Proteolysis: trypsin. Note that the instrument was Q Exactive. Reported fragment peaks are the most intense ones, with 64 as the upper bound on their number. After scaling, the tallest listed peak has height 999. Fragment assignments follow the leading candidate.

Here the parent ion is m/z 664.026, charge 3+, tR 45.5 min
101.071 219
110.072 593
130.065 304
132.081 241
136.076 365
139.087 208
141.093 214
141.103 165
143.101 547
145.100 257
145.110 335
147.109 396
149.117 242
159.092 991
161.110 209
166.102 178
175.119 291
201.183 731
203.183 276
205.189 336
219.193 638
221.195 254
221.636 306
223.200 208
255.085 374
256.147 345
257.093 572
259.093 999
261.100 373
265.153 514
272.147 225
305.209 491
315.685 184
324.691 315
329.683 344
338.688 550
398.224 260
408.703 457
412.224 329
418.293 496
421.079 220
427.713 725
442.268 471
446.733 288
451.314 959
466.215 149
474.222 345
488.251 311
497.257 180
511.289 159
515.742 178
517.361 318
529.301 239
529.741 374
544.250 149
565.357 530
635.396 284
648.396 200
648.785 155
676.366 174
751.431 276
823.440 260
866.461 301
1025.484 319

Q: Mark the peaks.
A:
451.314 → y1+
565.357 → y2+
751.431 → y3+
866.461 → y4+
442.268 → b1+
221.636 → b1++
529.301 → b2+
265.153 → b2++
676.366 → b3+
338.688 → b3++
823.440 → b4+
412.224 → b4++
511.289 → b2-H2O+
256.147 → b2-H2O++
329.683 → b3-H2O++
446.733 → b5-H2O++
497.257 → b6-H2O++
110.072 → Imm-H
159.092 → Imm-W
305.209 → whole tag

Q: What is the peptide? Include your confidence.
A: [+304.2054]-HSFFSTIDWNK[+304.2054]
Estimated confidence: 99%

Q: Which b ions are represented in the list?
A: b1, b2, b3 and b4.